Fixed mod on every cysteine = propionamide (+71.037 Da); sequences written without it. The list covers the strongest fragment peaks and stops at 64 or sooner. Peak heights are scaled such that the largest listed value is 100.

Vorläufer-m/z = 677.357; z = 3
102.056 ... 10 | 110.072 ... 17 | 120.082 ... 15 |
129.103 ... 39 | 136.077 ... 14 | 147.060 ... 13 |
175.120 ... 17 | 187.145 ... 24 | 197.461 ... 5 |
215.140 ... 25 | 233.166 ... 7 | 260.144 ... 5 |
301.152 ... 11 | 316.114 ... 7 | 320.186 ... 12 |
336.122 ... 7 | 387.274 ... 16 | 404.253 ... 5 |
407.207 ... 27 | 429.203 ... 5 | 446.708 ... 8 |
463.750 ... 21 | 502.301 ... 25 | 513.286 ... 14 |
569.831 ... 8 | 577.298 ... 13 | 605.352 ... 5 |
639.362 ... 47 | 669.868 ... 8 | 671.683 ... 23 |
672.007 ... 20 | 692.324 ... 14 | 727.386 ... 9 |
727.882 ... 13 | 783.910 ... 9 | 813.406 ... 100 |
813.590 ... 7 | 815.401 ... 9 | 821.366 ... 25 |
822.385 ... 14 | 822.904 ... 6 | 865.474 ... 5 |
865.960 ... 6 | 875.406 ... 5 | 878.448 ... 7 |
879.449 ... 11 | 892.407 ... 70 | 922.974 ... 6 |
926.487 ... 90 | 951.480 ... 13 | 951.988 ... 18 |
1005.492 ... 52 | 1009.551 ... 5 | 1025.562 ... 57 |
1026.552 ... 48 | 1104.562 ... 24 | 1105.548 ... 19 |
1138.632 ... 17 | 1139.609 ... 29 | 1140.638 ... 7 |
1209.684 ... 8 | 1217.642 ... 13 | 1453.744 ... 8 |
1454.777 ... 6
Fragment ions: 813.406 y(6), 926.487 y(7), 892.407 b(8), 1025.562 y(8), 1005.492 b(9), 639.362 y(5), 407.207 y(6)(2+), 821.366 b(7), 502.301 y(4), 1104.562 b(10), 671.683 p-NH3(3+), 463.750 y(7)(2+), 951.988 y(16)(2+) isotope, 110.072 Imm-H, 1138.632 y(9), 175.120 y(1), 387.274 y(3), 513.286 y(8)(2+), 692.324 b(6), 822.385 b(14)(2+), 136.077 Imm-Y, 951.480 y(16)(2+), 1217.642 b(11), 727.882 y(12)(2+) isotope, 577.298 b(5), 320.186 y(5)(2+), 301.152 b(3), 102.056 Imm-E, 727.386 y(12)(2+), 783.910 y(13)(2+), 446.708 b(8)(2+), 1453.744 y(12), 669.868 y(11)(2+), 1209.684 y(10), 569.831 y(9)(2+), 336.122 int. GDY, 316.114 int. DEA, 922.974 y(15)(2+), 429.203 int. IDEA, 605.352 y(10)(2+)
Proposed sequence: KGDYIDEAIVLCHDVLR
How sure: almost certain
Next best: nothing close
Modified residues: only the fixed ones | Bonds covered: 15 of 16 | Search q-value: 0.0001 | Residues the ladder does not order: V15-L16

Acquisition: The biological material was derived from Desulfofundulus sp. TPOSR. Recorded for this sample: strain: TPOSR (DSM 110707); genome: GCF_011393055.1; material: cells; treatment: lactate (20 mM) as electron donor; time: mid-exponential phase. Proteins were proteolysed with trypsin. Fragmentation by HCD; spectra measured on Orbitrap Exploris 480.